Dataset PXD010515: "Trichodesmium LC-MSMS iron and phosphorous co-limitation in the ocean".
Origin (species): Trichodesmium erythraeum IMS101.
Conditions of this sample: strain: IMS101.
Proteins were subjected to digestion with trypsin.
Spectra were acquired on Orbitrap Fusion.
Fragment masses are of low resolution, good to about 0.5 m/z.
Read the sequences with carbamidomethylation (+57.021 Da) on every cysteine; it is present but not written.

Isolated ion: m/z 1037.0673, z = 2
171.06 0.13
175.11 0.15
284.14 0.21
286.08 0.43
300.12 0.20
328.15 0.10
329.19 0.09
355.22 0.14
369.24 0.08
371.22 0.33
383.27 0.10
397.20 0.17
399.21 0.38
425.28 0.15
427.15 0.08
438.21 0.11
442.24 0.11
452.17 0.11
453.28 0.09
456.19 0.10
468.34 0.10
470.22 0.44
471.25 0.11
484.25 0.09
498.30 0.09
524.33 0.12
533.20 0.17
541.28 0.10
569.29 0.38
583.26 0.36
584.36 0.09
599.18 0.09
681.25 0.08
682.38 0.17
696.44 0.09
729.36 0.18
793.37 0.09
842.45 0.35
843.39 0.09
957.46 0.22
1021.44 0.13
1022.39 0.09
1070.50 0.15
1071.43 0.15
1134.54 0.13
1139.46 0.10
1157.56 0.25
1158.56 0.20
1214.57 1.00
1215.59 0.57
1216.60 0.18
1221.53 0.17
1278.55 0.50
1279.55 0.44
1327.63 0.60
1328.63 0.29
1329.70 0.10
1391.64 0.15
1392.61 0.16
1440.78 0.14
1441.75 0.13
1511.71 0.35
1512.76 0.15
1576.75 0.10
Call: VADLVAILGSIDIIM(ox)GSVDR
Estimated confidence: 99%
Runners-up: none
Elemental formula: C90H157N23O30S
Calculated monoisotopic mass: 2072.1187 Da
Error: +0.6 ppm
Intensity explained: 36%
Bond coverage: 13 of 19
Protein match: NAD(P)H-quinone oxidoreductase subunit H (ndhH, Q10VG2)
Taxon: Trichodesmium erythraeum
Stretches of unproven order: V1-A2, D12-I13, I14-M15, G16-D19
Ion assignments: 171.06 [b2], 175.11 [y1], 286.08 [b3], 371.22 [a4], 399.21 [b4], 470.22 [a5], 498.30 [b5], 533.20 [y5], 541.28 [a6], 569.29 [b6], 682.38 [b7], 696.44 [y13^2], 793.37 [y7], 1021.44 [y9], 1022.39 [y9 isotope], 1134.54 [y10], 1221.53 [y11], 1278.55 [y12], 1279.55 [y12 isotope], 1391.64 [y13], 1392.61 [y13 isotope]